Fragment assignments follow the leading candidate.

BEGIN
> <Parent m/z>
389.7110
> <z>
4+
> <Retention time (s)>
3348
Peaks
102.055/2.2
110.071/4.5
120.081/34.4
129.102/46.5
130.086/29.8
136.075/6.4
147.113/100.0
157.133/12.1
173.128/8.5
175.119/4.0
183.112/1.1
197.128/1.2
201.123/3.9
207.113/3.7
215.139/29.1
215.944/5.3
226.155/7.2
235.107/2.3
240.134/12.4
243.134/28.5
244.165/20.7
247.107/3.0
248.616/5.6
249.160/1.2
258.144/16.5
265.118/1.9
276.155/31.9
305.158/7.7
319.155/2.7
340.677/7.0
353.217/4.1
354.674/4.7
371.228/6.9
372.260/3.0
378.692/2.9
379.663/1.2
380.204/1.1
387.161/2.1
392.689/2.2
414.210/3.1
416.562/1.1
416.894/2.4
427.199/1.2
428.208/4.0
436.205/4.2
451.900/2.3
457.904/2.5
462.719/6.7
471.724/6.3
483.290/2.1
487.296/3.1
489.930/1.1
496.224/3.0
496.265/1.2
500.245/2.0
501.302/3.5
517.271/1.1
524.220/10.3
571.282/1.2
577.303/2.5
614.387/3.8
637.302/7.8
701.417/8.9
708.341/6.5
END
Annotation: 102.055 imm(E), 110.071 imm(H), 120.081 imm(F), 129.102 y1-H2O, 130.086 y1-NH3, 147.113 y1, 157.133 a2, 173.128 internal-SL-CO, 183.112 internal-SL-H2O, 201.123 internal-SL, 207.113 internal-FS-CO, 215.139 internal-LE-CO, 226.155 y2-H2O, 235.107 internal-FS, 240.134 internal-EK-H2O, 243.134 internal-LE, 244.165 y2, 258.144 internal-EK, 353.217 internal-LEK-H2O, 354.674 b6^2, 371.228 internal-LEK, 372.260 y3, 387.161 internal-DRD, 428.208 b7^2, 457.904 y11^3, 462.719 b8-H2O^2, 471.724 b8^2, 483.290 y4-H2O, 500.245 internal-LDRD, 501.302 y4, 524.220 internal-DRDH, 571.282 b5, 614.387 y5, 701.417 y6, 708.341 b6
Candidates:
* ALDRDHFSLEKPK - 99%
Modified residues: none; Molecular formula: C69H110N20O21; Mass error: -0.4 ppm; Bond coverage: 9 of 12; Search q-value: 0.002; Residues whose order the peaks leave open: A1-L2, D3-D5

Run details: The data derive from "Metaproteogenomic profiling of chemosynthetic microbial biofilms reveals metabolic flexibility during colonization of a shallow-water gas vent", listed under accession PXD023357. Recorded for this sample: organism: microbial mat metagenome (Epsilon- and Gammaproteobacteria); material: filamentous microbial biofilm; setting: shallow-water marine gas vent, about 3 m depth; extract: total protein, Laemmli buffer and urea, in-gel trypsin digest; method: label-free nanoLC-MS/MS, C18, Q Exactive HF, data-dependent acquisition. Digestion of the proteins employed trypsin.